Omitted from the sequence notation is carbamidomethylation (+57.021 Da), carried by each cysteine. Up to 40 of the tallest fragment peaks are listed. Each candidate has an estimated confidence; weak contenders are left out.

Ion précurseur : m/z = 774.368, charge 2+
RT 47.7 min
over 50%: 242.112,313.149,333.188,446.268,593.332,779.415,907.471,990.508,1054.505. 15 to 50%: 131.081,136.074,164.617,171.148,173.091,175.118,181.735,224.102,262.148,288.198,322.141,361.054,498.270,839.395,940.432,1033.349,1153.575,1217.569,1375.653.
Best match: ATSAYM[Oxidation]QWFLASR, probability 0.99
PTMs: oxidation on M6 | Formula: C70H102N18O20S | Calculated mass: 1546.7238 Da | Share of listed intensity explained: 75% | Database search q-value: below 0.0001 | From protein: FACT complex subunit SSRP1-A (hmg-4, P41848) | Residues whose order the peaks leave open: A1-T2, S3-A4
Ions assigned: y1 at 175.118, y2 at 262.148, y3 at 333.188, y4 at 446.268, y5 at 593.332, y6 at 779.415, y7 at 907.471, y8 at 1054.505, y9 at 1217.569, y11 at 1375.653, b2 at 173.091, y8-CH4SO at 990.508, y9-CH4SO at 1153.575, b3-H2O at 242.112, b4-H2O at 313.149, immonium Y at 136.074

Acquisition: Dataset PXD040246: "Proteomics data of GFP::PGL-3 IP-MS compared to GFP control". In terms of species, the sample is from Caenorhabditis elegans. The proteins had been digested by trypsin. Fragmentation: HCD; instrument: Orbitrap Exploris 480.